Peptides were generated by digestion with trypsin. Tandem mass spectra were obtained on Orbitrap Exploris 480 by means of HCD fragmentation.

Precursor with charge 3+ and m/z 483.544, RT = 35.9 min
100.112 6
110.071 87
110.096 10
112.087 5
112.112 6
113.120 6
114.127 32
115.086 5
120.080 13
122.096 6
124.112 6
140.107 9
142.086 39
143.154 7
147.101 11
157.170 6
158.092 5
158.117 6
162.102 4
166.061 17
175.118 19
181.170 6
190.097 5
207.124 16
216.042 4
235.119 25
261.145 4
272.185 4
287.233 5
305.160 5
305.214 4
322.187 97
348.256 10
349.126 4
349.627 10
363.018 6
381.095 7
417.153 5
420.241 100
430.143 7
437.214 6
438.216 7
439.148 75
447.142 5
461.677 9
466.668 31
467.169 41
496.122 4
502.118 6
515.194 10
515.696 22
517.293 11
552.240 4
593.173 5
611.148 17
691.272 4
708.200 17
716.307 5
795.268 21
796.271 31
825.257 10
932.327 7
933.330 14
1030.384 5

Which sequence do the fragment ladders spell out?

The precursor is at m/z 483.544, its charge is 3+, and its neutral mass is 1447.610 Da.

Take water plus a proton (19.018) as the start and read the y series from the C-terminus:
y1 175.118: +156.100 = R
y2 322.187: +147.069 = F
y3 437.214: +115.027 = D
y4 552.240: +115.026 = D
y5 795.268: +243.028 = Y(+79.97)
y6 932.327: +137.059 = H
Delta (MH+ - last y): 516.29 = a gap (could be D + P, after taking off the terminal +304.21, in either order)

Here is the b series, read from the N-terminus and starting from a proton (1.007):
b1 420.241: +419.234 = D with the terminal +304.21
b2 517.293: +97.052 = P

Answer: the peptide is [TMTpro]-DPHY[Phospho]DDFR, with calculated mass 1447.609 Da.

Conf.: 0.99
Peaks accounted for: y1 (175.12) | y2 (322.19) | y3 (437.21) | y4 (552.24) | y5 (795.27) | y6 (932.33) | y6++ (466.67) | y7++ (515.19) | b1 (420.24) | b2 (517.29) | y1-NH3 (158.09) | y2-NH3 (305.16) | int PH-CO (207.12) | int PH (235.12) | int HY[Phospho] (381.10) | int HY[Phospho]D (496.12) | int PHY[Phospho]D (593.17) | int HY[Phospho]DD (611.15) | int PHY[Phospho]DD (708.20) | immonium H (110.07) | immonium R-NH3 (112.09) | immonium F (120.08) | immonium Y(ph) (216.04) | tag ion (305.21)